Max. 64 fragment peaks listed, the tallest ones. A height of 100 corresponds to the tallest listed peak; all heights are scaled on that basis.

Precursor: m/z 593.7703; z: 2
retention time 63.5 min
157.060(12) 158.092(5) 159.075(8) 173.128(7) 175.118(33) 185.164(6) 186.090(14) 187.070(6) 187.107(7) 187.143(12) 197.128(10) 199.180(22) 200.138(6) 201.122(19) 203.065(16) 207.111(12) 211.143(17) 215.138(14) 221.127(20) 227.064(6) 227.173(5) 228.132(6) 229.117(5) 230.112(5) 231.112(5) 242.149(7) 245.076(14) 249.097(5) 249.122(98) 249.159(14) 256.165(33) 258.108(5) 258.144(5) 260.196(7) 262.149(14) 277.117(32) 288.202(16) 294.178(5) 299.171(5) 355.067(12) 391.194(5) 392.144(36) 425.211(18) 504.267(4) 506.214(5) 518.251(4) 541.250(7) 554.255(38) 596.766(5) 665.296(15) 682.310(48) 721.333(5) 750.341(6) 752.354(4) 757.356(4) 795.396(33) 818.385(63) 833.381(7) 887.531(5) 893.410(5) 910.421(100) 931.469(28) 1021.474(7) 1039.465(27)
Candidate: FEDLQEYSR 99%
Monoisotopic mass: 1185.5302 Da; Error: -3.5 ppm; Matched intensity: 53%; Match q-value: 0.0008; Order not fixed by the main ion series: none
Peaks accounted for:
175.118,y1
262.149,y2
425.211,y3
554.255,y4
682.310,y5
795.396,y6
910.421,y7
1039.465,y8
277.117,b2
392.144,b3
158.092,y1-17
249.122,a2
201.122,internal DL-28
227.064,internal ED-18
229.117,internal DL
230.112,internal QE-28
242.149,internal LQ
245.076,internal ED
258.108,internal QE

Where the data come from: The protease here was trypsin. Analysis was carried out on Q Exactive.